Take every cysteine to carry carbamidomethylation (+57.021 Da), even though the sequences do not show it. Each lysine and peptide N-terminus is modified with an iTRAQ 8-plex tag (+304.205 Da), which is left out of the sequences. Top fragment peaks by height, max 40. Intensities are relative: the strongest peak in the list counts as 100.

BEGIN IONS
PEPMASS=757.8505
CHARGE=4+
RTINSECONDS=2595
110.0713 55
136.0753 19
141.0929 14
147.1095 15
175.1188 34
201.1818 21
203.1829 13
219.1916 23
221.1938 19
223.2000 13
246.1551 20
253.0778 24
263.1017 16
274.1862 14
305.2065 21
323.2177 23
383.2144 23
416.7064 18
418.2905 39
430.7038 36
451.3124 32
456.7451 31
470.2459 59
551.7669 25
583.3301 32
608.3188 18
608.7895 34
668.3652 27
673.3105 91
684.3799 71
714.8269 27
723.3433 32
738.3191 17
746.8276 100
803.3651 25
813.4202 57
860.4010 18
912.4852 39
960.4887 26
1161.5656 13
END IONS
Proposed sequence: STDDHLENEM[Oxidation]IFDSNFETLSHAR
Assignment confidence: secure
Elemental formula: C121[13C]7H194N35[15N]O47S | Intensity explained: 65% | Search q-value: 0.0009 | Taxon: Penaeus vannamei | Residues the ladder does not order: S1-D3, L6-E7, F12-D13, S14-N15
Annotation:
* 110.0713 = imm H
* 175.1188 = y1
* 246.1551 = y2
* 263.1017 = internal FD
* 383.2144 = y3
* 430.7038 = b5(2+)
* 470.2459 = y4
* 551.7669 = b7(2+)
* 583.3301 = y5
* 608.3188 = b3
* 608.7895 = b8(2+)
* 673.3105 = b9(2+)
* 684.3799 = y6
* 723.3433 = b4
* 738.3191 = b10-NH3(2+)
* 746.8276 = b10(2+)
* 803.3651 = b11(2+)
* 813.4202 = y7
* 860.4010 = b5
* 960.4887 = y8
* 1161.5656 = y10

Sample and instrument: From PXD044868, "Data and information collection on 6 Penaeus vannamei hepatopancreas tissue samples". The sample material stems from Penaeus vannamei. Protein digestion was performed with trypsin. The measurements were made on Q Exactive HF.